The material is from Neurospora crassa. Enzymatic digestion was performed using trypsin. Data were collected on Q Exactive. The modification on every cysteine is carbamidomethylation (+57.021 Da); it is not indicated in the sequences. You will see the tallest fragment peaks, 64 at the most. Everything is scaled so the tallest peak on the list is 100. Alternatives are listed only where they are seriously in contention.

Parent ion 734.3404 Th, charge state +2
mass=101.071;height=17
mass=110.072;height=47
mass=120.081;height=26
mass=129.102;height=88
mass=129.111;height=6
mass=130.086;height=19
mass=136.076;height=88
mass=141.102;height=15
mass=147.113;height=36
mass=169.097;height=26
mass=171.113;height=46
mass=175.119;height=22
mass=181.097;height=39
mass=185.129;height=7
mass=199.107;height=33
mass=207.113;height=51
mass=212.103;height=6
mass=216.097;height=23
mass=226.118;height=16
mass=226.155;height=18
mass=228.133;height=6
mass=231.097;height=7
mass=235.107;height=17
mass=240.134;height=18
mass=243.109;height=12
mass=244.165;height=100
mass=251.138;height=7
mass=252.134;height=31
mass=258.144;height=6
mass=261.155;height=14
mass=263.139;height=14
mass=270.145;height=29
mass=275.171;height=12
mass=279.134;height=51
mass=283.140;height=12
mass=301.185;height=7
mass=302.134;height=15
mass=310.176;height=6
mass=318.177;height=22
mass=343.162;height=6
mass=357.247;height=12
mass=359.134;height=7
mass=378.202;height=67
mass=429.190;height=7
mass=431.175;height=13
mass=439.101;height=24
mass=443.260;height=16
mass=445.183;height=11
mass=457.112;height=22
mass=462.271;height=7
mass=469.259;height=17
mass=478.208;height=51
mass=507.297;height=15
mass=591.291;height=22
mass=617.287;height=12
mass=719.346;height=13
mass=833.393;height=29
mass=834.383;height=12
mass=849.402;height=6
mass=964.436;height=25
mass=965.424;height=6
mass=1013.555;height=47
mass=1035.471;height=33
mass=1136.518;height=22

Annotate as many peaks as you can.
147.113 -> y1 +K; 261.155 -> y2 +N; 318.177 -> y3 +G; 478.208 -> y4 +C; 591.291 -> y5 +I; 719.346 -> y6 +Q; 833.393 -> y7 +N; 964.436 -> y8 +M; 1035.471 -> y9 +A; 1136.518 -> y10 +T; 617.287 -> y11²⁺ +P; 235.107 -> b2 +YA; 129.102 -> y1-H2O; 130.086 -> y1-NH3; 207.113 -> a2; 252.134 -> int APT-H2O; 270.145 -> int APT; 445.183 -> int AMNQ; 101.071 -> imm Q; 136.076 -> imm Y

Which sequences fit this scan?
YAPTAMNQICGNK
Match confidence: confident, 99%

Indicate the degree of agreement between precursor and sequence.
Expected m/z 734.3396; deviation +1.1 ppm.